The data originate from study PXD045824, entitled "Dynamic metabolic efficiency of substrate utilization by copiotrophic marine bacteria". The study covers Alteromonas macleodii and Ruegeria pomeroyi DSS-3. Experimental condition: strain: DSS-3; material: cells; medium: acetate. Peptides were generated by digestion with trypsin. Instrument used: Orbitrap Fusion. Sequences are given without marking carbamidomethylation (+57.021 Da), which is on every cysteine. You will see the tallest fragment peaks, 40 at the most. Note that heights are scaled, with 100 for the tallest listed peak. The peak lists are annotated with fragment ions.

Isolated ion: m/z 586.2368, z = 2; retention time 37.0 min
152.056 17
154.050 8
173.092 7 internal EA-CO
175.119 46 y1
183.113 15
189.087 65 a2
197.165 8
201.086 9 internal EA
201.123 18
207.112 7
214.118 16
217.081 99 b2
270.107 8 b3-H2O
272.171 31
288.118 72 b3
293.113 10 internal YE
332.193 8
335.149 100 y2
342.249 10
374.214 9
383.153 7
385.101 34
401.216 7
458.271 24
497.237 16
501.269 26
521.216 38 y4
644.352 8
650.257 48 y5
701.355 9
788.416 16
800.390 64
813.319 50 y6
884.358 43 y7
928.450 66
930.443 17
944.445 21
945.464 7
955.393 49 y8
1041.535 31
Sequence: SEAAYEADCR - 99%
PTMs: only the fixed ones
Formula: C46H70N14O20S
Monoisotopic mass: 1170.4612 Da
Explained intensity: 56%
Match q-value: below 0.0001
Protein: peptidoglycan glycosyltransferase (SPO3725, Q5LM39)
Organism: Ruegeria pomeroyi
Observed mass: 1170.459 Da
Order not shown by the fragments: S1-E2, A7-D8
Apparently also in the isolation window: KLGAPAEEAGAR, 2+, precursor 585.32. Ions: y4 374.21, y8 800.39, y10 928.45, y11 1041.54